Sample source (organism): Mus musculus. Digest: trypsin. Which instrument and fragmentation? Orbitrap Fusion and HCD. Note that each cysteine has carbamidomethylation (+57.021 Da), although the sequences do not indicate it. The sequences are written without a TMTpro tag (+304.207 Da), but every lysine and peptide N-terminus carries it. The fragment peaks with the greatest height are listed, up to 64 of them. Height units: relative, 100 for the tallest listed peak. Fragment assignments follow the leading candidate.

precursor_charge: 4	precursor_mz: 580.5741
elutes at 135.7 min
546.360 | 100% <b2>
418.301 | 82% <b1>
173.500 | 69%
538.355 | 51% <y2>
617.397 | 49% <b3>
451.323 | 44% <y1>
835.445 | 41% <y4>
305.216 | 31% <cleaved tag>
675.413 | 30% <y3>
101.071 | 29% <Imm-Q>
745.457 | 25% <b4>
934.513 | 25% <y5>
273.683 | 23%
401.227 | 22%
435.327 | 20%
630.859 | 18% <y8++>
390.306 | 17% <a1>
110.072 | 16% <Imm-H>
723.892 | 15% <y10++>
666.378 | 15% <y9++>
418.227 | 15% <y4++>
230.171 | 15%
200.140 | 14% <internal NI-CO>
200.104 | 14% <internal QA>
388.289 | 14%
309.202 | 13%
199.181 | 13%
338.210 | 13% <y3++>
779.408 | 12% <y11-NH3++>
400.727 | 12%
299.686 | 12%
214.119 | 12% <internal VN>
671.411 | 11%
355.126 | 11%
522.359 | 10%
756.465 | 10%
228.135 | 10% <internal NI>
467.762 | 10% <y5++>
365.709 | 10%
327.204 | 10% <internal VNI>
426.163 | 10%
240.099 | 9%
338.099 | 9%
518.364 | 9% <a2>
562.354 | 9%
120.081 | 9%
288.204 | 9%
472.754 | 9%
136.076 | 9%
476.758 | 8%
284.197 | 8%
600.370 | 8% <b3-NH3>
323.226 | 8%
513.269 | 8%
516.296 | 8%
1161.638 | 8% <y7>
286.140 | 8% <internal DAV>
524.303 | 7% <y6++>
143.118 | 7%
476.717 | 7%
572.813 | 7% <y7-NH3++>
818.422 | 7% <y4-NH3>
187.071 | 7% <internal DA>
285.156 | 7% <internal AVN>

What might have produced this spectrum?
  LQAQQDAVNIVCHSK (99%)

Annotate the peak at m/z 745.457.
At m/z 745.457: b4, corresponding to the first 4 residues (LQAQ), charge 1+.

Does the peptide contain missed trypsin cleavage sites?
No.

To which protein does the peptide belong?
26S proteasome non-ATPase regulatory subunit 4 (Psmd4, O35226), residues 26 to 40.